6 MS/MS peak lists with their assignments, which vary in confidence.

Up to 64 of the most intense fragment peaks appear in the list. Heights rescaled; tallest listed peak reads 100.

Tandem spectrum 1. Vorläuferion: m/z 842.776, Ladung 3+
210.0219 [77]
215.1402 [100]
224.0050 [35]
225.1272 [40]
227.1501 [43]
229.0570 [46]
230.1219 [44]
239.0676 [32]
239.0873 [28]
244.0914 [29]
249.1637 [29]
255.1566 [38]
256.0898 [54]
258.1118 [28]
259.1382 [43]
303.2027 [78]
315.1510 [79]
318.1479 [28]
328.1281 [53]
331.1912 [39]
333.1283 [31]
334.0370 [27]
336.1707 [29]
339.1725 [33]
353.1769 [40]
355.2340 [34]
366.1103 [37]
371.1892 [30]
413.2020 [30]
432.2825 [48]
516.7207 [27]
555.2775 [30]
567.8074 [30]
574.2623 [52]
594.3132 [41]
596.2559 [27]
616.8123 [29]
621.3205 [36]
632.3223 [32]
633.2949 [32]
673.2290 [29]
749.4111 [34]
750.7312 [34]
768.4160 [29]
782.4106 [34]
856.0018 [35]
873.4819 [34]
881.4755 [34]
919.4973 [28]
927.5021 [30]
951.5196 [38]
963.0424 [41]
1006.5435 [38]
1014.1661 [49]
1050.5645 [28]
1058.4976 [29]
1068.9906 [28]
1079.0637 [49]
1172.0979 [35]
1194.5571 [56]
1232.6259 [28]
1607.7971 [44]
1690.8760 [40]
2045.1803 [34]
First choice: ELQGSSSEDLYDRLLLLQYVGK (0.60)
Fragment annotation:
210.0219 [77] ?
215.1402 [100] a2
224.0050 [35] ?
225.1272 [40] b2-18
227.1501 [43] ?
229.0570 [46] ?
230.1219 [44] ?
239.0676 [32] ?
239.0873 [28] ?
244.0914 [29] ?
249.1637 [29] ?
255.1566 [38] ?
256.0898 [54] ?
258.1118 [28] ?
259.1382 [43] ?
303.2027 [78] y3
315.1510 [79] ?
318.1479 [28] ?
328.1281 [53] ?
331.1912 [39] ?
333.1283 [31] ?
334.0370 [27] ?
336.1707 [29] ?
339.1725 [33] ?
353.1769 [40] b3-18
355.2340 [34] ?
366.1103 [37] ?
371.1892 [30] b3
413.2020 [30] ?
432.2825 [48] ?
516.7207 [27] ?
555.2775 [30] ?
567.8074 [30] ?
574.2623 [52] ?
594.3132 [41] y5
596.2559 [27] ?
616.8123 [29] ?
621.3205 [36] ?
632.3223 [32] ?
633.2949 [32] ?
673.2290 [29] ?
749.4111 [34] ?
750.7312 [34] ?
768.4160 [29] ?
782.4106 [34] ?
856.0018 [35] ?
873.4819 [34] ?
881.4755 [34] ?
919.4973 [28] y15^2+
927.5021 [30] ?
951.5196 [38] ?
963.0424 [41] ?
1006.5435 [38] y17^2+
1014.1661 [49] ?
1050.5645 [28] ?
1058.4976 [29] ?
1068.9906 [28] ?
1079.0637 [49] ?
1172.0979 [35] ?
1194.5571 [56] ?
1232.6259 [28] ?
1607.7971 [44] ?
1690.8760 [40] ?
2045.1803 [34] ?

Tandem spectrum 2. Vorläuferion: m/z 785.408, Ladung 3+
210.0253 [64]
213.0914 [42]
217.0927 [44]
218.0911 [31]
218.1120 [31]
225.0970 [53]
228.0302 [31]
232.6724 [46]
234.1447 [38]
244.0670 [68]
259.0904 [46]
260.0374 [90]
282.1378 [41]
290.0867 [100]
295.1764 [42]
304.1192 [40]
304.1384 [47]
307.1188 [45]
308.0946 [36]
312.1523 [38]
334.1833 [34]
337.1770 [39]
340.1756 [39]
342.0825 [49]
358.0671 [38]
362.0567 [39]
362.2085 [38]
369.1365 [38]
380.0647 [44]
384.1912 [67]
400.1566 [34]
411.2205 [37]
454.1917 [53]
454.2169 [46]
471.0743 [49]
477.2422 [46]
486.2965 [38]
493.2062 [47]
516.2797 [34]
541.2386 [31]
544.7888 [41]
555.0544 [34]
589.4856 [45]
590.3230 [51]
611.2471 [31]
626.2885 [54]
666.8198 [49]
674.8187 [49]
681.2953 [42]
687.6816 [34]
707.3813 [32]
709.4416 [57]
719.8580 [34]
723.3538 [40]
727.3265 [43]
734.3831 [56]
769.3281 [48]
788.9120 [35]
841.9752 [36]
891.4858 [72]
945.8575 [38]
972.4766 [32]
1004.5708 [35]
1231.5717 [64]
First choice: IM(ox)DHIYPVYTTILSTLTNSR (0.85)
Modifications: oxidation on M2
Calculated monoisotopic mass: 2353.1988 Da
Share of listed intensity explained: 17%
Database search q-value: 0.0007
Organism: Saccharomyces cerevisiae
Fragment annotation:
210.0253 [64] ?
213.0914 [42] ?
217.0927 [44] ?
218.0911 [31] ?
218.1120 [31] ?
225.0970 [53] ?
228.0302 [31] ?
232.6724 [46] ?
234.1447 [38] ?
244.0670 [68] ?
259.0904 [46] ?
260.0374 [90] ?
282.1378 [41] ?
290.0867 [100] ?
295.1764 [42] ?
304.1192 [40] ?
304.1384 [47] ?
307.1188 [45] ?
308.0946 [36] ?
312.1523 [38] b3-64
334.1833 [34] ?
337.1770 [39] ?
340.1756 [39] ?
342.0825 [49] ?
358.0671 [38] ?
362.0567 [39] ?
362.2085 [38] ?
369.1365 [38] ?
380.0647 [44] ?
384.1912 [67] ?
400.1566 [34] ?
411.2205 [37] ?
454.1917 [53] ?
454.2169 [46] ?
471.0743 [49] ?
477.2422 [46] y4
486.2965 [38] ?
493.2062 [47] ?
516.2797 [34] ?
541.2386 [31] ?
544.7888 [41] ?
555.0544 [34] ?
589.4856 [45] ?
590.3230 [51] y5
611.2471 [31] ?
626.2885 [54] b5
666.8198 [49] b11-18^2+
674.8187 [49] ?
681.2953 [42] ?
687.6816 [34] ?
707.3813 [32] ?
709.4416 [57] ?
719.8580 [34] ?
723.3538 [40] b12-18^2+
727.3265 [43] ?
734.3831 [56] ?
769.3281 [48] ?
788.9120 [35] b13^2+
841.9752 [36] ?
891.4858 [72] y8
945.8575 [38] ?
972.4766 [32] ?
1004.5708 [35] y9
1231.5717 [64] b10-18

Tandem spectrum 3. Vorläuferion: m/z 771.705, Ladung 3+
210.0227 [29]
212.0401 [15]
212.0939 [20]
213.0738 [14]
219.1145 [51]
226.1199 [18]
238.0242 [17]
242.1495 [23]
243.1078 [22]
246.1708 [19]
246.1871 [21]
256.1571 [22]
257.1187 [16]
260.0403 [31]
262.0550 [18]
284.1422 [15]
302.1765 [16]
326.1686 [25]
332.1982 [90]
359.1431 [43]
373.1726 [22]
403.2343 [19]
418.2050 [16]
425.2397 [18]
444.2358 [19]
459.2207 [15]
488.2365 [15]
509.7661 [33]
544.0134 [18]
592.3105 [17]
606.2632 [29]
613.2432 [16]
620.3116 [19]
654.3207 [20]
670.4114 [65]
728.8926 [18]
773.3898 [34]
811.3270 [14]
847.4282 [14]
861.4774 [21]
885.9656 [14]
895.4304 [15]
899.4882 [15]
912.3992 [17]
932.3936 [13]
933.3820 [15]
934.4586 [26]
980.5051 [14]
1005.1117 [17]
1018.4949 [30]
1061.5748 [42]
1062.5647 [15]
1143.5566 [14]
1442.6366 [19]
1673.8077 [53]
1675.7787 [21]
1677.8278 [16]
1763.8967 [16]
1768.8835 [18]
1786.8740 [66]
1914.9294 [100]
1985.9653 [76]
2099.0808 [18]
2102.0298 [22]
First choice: QNYQPDFINMYVDVPGEKR (0.60)
Fragment annotation:
210.0227 [29] ?
212.0401 [15] ?
212.0939 [20] ?
213.0738 [14] ?
219.1145 [51] ?
226.1199 [18] ?
238.0242 [17] ?
242.1495 [23] ?
243.1078 [22] b2
246.1708 [19] ?
246.1871 [21] ?
256.1571 [22] ?
257.1187 [16] ?
260.0403 [31] ?
262.0550 [18] ?
284.1422 [15] ?
302.1765 [16] ?
326.1686 [25] ?
332.1982 [90] ?
359.1431 [43] ?
373.1726 [22] ?
403.2343 [19] ?
418.2050 [16] ?
425.2397 [18] ?
444.2358 [19] ?
459.2207 [15] ?
488.2365 [15] ?
509.7661 [33] ?
544.0134 [18] ?
592.3105 [17] ?
606.2632 [29] ?
613.2432 [16] ?
620.3116 [19] ?
654.3207 [20] y11^2+
670.4114 [65] ?
728.8926 [18] ?
773.3898 [34] ?
811.3270 [14] ?
847.4282 [14] ?
861.4774 [21] ?
885.9656 [14] ?
895.4304 [15] ?
899.4882 [15] y8
912.3992 [17] ?
932.3936 [13] ?
933.3820 [15] ?
934.4586 [26] ?
980.5051 [14] ?
1005.1117 [17] ?
1018.4949 [30] ?
1061.5748 [42] ?
1062.5647 [15] y9
1143.5566 [14] ?
1442.6366 [19] ?
1673.8077 [53] ?
1675.7787 [21] ?
1677.8278 [16] ?
1763.8967 [16] ?
1768.8835 [18] ?
1786.8740 [66] ?
1914.9294 [100] ?
1985.9653 [76] ?
2099.0808 [18] ?
2102.0298 [22] ?

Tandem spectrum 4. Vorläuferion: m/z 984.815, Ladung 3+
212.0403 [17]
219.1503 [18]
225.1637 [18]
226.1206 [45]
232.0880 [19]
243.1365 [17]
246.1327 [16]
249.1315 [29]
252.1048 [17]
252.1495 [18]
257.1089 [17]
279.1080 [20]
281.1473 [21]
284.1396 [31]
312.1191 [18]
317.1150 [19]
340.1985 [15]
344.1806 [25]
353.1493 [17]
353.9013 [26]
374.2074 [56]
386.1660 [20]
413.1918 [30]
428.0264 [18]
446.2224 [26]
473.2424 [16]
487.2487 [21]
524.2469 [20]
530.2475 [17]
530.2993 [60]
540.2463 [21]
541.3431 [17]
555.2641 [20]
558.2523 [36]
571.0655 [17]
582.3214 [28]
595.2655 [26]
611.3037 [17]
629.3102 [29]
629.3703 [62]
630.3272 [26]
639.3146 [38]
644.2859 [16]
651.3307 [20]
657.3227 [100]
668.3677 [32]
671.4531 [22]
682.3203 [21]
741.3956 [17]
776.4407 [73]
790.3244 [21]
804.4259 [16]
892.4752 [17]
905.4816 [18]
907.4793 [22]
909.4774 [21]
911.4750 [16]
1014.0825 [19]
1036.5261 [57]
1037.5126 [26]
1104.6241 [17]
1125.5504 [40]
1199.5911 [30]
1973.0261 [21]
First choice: ATAGEAGVPFYFVSGSEFVEMFVGVGAAR (0.90)
Modifications: none
Calculated monoisotopic mass: 2951.4164 Da
Share of listed intensity explained: 34%
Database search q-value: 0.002
Organism: Saccharomyces cerevisiae
Fragment annotation:
212.0403 [17] ?
219.1503 [18] ?
225.1637 [18] ?
226.1206 [45] b3-18
232.0880 [19] ?
243.1365 [17] ?
246.1327 [16] ?
249.1315 [29] ?
252.1048 [17] ?
252.1495 [18] ?
257.1089 [17] ?
279.1080 [20] ?
281.1473 [21] ?
284.1396 [31] ?
312.1191 [18] ?
317.1150 [19] ?
340.1985 [15] ?
344.1806 [25] ?
353.1493 [17] ?
353.9013 [26] ?
374.2074 [56] y4
386.1660 [20] ?
413.1918 [30] ?
428.0264 [18] ?
446.2224 [26] ?
473.2424 [16] ?
487.2487 [21] ?
524.2469 [20] ?
530.2475 [17] ?
530.2993 [60] y6
540.2463 [21] b7-18
541.3431 [17] ?
555.2641 [20] ?
558.2523 [36] b7
571.0655 [17] ?
582.3214 [28] ?
595.2655 [26] ?
611.3037 [17] ?
629.3102 [29] ?
629.3703 [62] y7
630.3272 [26] ?
639.3146 [38] b8-18
644.2859 [16] ?
651.3307 [20] ?
657.3227 [100] b8
668.3677 [32] ?
671.4531 [22] ?
682.3203 [21] ?
741.3956 [17] ?
776.4407 [73] y8
790.3244 [21] ?
804.4259 [16] ?
892.4752 [17] ?
905.4816 [18] ?
907.4793 [22] y9
909.4774 [21] ?
911.4750 [16] ?
1014.0825 [19] ?
1036.5261 [57] y10
1037.5126 [26] ?
1104.6241 [17] ?
1125.5504 [40] ?
1199.5911 [30] ?
1973.0261 [21] ?

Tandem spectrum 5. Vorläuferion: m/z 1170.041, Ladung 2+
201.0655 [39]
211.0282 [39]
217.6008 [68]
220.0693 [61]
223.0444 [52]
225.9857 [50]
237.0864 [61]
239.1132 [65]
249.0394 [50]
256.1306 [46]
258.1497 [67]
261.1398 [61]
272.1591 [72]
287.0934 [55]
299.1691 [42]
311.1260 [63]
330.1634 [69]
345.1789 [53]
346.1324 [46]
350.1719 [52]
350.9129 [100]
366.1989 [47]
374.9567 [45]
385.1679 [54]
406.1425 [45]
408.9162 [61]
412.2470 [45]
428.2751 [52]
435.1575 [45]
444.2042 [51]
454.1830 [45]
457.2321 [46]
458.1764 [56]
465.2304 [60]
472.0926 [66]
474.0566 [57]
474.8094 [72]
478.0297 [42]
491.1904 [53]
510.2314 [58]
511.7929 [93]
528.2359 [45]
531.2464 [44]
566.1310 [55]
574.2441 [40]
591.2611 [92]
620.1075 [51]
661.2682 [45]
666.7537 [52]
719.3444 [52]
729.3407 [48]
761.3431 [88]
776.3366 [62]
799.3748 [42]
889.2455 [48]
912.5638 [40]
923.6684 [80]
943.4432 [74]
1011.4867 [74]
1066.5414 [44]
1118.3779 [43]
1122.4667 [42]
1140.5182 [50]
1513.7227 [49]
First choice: SGIQDVEVDSDTLYGPWSDAGK (0.60)
Fragment annotation:
201.0655 [39] ?
211.0282 [39] ?
217.6008 [68] ?
220.0693 [61] ?
223.0444 [52] ?
225.9857 [50] ?
237.0864 [61] ?
239.1132 [65] ?
249.0394 [50] ?
256.1306 [46] ?
258.1497 [67] b3
261.1398 [61] ?
272.1591 [72] ?
287.0934 [55] ?
299.1691 [42] ?
311.1260 [63] ?
330.1634 [69] ?
345.1789 [53] ?
346.1324 [46] ?
350.1719 [52] ?
350.9129 [100] ?
366.1989 [47] ?
374.9567 [45] ?
385.1679 [54] ?
406.1425 [45] ?
408.9162 [61] ?
412.2470 [45] ?
428.2751 [52] ?
435.1575 [45] ?
444.2042 [51] ?
454.1830 [45] ?
457.2321 [46] ?
458.1764 [56] ?
465.2304 [60] ?
472.0926 [66] ?
474.0566 [57] ?
474.8094 [72] ?
478.0297 [42] ?
491.1904 [53] ?
510.2314 [58] ?
511.7929 [93] ?
528.2359 [45] ?
531.2464 [44] ?
566.1310 [55] ?
574.2441 [40] ?
591.2611 [92] ?
620.1075 [51] ?
661.2682 [45] ?
666.7537 [52] ?
719.3444 [52] ?
729.3407 [48] b7
761.3431 [88] ?
776.3366 [62] ?
799.3748 [42] y8-18
889.2455 [48] ?
912.5638 [40] ?
923.6684 [80] ?
943.4432 [74] b9
1011.4867 [74] ?
1066.5414 [44] ?
1118.3779 [43] ?
1122.4667 [42] ?
1140.5182 [50] ?
1513.7227 [49] ?

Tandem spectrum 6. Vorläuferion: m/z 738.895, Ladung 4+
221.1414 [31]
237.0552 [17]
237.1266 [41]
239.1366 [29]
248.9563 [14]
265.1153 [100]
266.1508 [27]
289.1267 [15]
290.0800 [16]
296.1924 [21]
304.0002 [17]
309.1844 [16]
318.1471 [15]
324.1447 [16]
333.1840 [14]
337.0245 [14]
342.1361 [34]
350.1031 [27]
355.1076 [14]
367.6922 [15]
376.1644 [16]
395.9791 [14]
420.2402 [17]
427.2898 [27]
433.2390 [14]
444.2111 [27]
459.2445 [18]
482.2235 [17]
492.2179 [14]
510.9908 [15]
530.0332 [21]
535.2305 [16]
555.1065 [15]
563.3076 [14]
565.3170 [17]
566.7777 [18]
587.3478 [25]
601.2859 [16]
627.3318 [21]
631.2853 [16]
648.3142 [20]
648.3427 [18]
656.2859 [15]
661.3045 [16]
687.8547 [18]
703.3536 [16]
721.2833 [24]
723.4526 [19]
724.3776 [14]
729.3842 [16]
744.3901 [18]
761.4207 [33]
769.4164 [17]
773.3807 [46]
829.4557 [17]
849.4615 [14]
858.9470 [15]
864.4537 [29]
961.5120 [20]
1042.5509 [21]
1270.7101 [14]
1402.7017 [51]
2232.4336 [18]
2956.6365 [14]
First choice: TYVPSVSEIIHPSSPGNLISLLINC(cam)NK (0.60)
Fragment annotation:
221.1414 [31] ?
237.0552 [17] ?
237.1266 [41] a2
239.1366 [29] ?
248.9563 [14] ?
265.1153 [100] b2
266.1508 [27] ?
289.1267 [15] ?
290.0800 [16] ?
296.1924 [21] ?
304.0002 [17] ?
309.1844 [16] ?
318.1471 [15] ?
324.1447 [16] ?
333.1840 [14] ?
337.0245 [14] ?
342.1361 [34] ?
350.1031 [27] ?
355.1076 [14] ?
367.6922 [15] ?
376.1644 [16] ?
395.9791 [14] ?
420.2402 [17] ?
427.2898 [27] ?
433.2390 [14] ?
444.2111 [27] ?
459.2445 [18] ?
482.2235 [17] ?
492.2179 [14] ?
510.9908 [15] ?
530.0332 [21] ?
535.2305 [16] y4
555.1065 [15] ?
563.3076 [14] ?
565.3170 [17] ?
566.7777 [18] ?
587.3478 [25] ?
601.2859 [16] ?
627.3318 [21] ?
631.2853 [16] y5-17
648.3142 [20] y5
648.3427 [18] ?
656.2859 [15] ?
661.3045 [16] ?
687.8547 [18] ?
703.3536 [16] ?
721.2833 [24] ?
723.4526 [19] ?
724.3776 [14] ?
729.3842 [16] ?
744.3901 [18] ?
761.4207 [33] ?
769.4164 [17] y21^3+
773.3807 [46] ?
829.4557 [17] ?
849.4615 [14] ?
858.9470 [15] ?
864.4537 [29] ?
961.5120 [20] y8
1042.5509 [21] ?
1270.7101 [14] ?
1402.7017 [51] ?
2232.4336 [18] ?
2956.6365 [14] ?

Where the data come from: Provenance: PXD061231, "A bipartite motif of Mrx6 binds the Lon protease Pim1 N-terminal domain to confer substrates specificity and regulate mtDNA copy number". Species sampled: Saccharomyces cerevisiae. Digestion protease: trypsin. Instrument of acquisition: impact II. Fragments with a clear isotope pattern were recalculated as singly charged ions.